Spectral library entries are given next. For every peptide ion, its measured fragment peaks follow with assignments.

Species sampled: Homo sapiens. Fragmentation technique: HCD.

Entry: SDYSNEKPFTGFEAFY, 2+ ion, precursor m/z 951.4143
* 120.080,999 F immonium
* 129.102,207
* 136.075,482 Y immonium
* 177.101,69
* 182.080,188 y1
* 191.117,161 int. AF-CO
* 219.111,189 int. AF
* 329.147,683 y2
* 348.153,97 int. FEA
* 366.127,115 b3
* 400.184,119 y3
* 453.159,79 b4
* 529.225,87 y4
* 673.302,83
* 679.216,85 b6-NH3
* 679.303,120 int. PFTGFE
* 687.299,73 b12++
* 696.242,306 b6
* 742.815,74 b13-H2O++
* 750.341,137
* 751.820,321 b13++
* 778.333,126 b14-H2O++
* 778.830,147 b14-NH3++
* 787.339,606 b14++
* 807.399,104
* 824.337,175 b7
* 846.876,126
* 851.868,125 b15-H2O++
* 860.873,427 b15++
* 878.435,141
* 897.409,68
* 942.406,111 precursor-H2O++
* 1068.458,142 b9
* 1078.482,175 y9
* 1169.505,126 b10
* 1206.577,98 y10
* 1226.527,103 b11
* 1373.593,146 b12
* 1502.637,183 b13
* 1573.672,373 b14
Estimated probability: 99%